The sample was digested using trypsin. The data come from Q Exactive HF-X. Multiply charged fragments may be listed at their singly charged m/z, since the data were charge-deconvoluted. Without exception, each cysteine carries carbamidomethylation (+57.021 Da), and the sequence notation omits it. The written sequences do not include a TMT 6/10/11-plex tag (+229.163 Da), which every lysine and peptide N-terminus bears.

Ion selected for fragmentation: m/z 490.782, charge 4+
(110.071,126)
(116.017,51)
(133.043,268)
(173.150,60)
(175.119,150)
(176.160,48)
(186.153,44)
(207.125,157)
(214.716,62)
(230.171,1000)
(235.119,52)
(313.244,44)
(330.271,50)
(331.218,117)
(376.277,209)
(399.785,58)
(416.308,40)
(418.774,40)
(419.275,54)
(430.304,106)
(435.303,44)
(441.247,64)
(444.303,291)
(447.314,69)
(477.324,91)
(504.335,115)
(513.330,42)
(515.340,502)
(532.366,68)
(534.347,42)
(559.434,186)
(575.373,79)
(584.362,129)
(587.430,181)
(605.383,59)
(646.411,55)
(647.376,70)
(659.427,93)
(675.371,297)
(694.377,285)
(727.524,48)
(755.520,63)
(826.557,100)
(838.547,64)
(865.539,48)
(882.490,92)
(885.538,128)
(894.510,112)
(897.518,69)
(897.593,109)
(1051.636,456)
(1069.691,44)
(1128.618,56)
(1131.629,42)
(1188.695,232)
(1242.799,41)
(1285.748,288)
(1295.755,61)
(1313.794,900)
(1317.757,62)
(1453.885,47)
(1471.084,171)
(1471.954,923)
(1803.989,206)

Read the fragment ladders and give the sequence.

The precursor appears at m/z 490.782 with charge 4+; its neutral mass is 1959.099 Da.

y ions: C-terminus first, starting mass water plus a proton (19.018):
y1 376.277: +357.259 = K(+229.16)
y2 477.324: +101.047 = T
y4 694.377: +217.053 = a mass that would fit C(+57.02) + G
y5 1051.636: +357.259 = K(+229.16)
y6 1188.695: +137.059 = H
y7 1285.748: +97.053 = P
The last y ion falls 674.36 short of MH+, which corresponds to a gap that this step does not resolve

The b series goes from the N-terminus, and its starting value is a proton (1.007):
b1 331.218: +330.211 = T with the terminal +229.16
b2 444.303: +113.085 = L/I
b3 515.340: +71.037 = A
b4 675.371: +160.031 = C(+57.02)

So far the sequence reads TLACPHK(217.053 Da)TK, with masses in place of the unread parts. L is written for L/I.

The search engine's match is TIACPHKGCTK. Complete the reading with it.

- GC[+57.0215]: calculated 217.052, observed 217.053
Its calculated mass is 1959.100 Da, and the precursor gives 1959.099.

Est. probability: 99%
Peak annotations:
110.071	Imm-H
133.043	Imm-C(cam)
230.171	intact tag
331.218	b1+
376.277	y1+
416.308	a2+
444.303	b2+
477.324	y2+
515.340	b3+
647.376	a4+
675.371	b4+
694.377	y4+
1051.636	y5+
1188.695	y6+
1285.748	y7+